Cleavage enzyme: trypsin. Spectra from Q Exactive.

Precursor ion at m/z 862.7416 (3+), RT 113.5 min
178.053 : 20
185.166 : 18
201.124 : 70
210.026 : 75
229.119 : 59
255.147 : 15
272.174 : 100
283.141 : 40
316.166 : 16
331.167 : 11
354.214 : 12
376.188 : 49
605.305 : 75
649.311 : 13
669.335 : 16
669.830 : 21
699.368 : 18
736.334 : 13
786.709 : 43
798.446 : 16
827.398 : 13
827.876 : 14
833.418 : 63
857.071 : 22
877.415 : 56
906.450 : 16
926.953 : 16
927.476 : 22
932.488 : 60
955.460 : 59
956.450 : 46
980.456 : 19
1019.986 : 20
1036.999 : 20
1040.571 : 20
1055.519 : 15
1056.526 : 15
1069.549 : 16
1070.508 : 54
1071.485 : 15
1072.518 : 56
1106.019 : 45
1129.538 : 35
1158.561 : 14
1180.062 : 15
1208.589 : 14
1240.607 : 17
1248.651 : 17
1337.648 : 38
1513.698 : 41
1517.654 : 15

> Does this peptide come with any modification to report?
Yes. What should be reported: carbamidomethylation on C13.

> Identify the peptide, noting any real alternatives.
DLFATEGVHTQAC(cam)SHVLDGFEPR (prob. 0.99)

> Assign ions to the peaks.
272.174 [y2] | 605.305 [y5] | 932.488 [y8] | 1069.549 [y9] | 926.953 [y16(2+)] | 955.460 [y17(2+)] | 1070.508 [y19(2+)] | 1106.019 [y20(2+)] | 786.709 [y21(3+)] | 229.119 [b2] | 376.188 [b3] | 833.418 [b8] | 1517.654 [b14] | 827.876 [b15(2+)] | 877.415 [b16(2+)] | 1019.986 [b19(2+)] | 255.147 [y2-NH3] | 201.124 [a2] | 857.071 [p-NH3(3+)]